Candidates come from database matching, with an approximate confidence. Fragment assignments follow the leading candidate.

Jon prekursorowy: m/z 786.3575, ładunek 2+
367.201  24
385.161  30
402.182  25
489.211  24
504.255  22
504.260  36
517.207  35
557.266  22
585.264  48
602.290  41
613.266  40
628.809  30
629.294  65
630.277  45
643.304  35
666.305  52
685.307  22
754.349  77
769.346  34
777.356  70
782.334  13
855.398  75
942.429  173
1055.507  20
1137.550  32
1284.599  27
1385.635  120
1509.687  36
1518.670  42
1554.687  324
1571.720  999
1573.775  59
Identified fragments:
ion	m/z
y3	367.201
a4	489.211
y4	504.255
b4	517.207
a5	602.290
b5-NH3	613.266
b5	630.277
y6	754.349
prec-H2O(2+)	777.356
y7	855.398
y8	942.429
y9	1055.507
y11	1284.599
y12	1385.635
prec	1571.720
Sequence: WTDNLSTSYHYGK (near certain)
Modified residues: none; Molecular formula: C71H98N18O23; Calculated mass: 1570.7052 Da; Backbone bonds with an ion: 8 of 12; Observed mass: 1570.700 Da; Order not fixed by the main ion series: D3-N4, S8-Y9, Y11-K13

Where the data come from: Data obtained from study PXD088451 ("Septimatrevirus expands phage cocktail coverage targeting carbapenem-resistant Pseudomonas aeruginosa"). Proteins extracted in SDT buffer at 95°C, FASP digestion with trypsin, peptides extracted with formic acid/acetonitrile into PEG-preloaded vials; nanoLC (RSLC, 2-column, 108 min) DDA on timsTOF HT. Proteins were proteolysed with trypsin. Data were collected on timsTOF HT.